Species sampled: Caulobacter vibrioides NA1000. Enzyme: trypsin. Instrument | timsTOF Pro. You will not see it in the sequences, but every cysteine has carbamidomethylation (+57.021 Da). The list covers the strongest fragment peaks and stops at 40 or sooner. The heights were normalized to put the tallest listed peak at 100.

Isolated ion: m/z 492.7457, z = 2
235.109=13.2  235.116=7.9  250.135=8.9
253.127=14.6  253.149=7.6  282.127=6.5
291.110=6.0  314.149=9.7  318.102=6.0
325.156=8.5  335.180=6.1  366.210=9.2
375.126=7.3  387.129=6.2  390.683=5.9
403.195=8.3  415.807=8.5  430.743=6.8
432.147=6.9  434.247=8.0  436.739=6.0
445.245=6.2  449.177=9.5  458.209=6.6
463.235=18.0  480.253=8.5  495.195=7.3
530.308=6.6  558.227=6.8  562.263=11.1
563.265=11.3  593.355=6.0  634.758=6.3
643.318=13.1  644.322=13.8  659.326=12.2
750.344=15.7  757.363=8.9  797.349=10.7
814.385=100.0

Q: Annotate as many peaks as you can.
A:
814.385	y7
463.235	y4-17
253.127	y2
643.318	y5
797.349	y7-17
449.177	internal-GNYN
366.210	y3
757.363	y6
325.156	b4-17
480.253	y4
235.116	y2-18

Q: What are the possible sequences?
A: AVGNYNLPH
Conf.: secure, 99%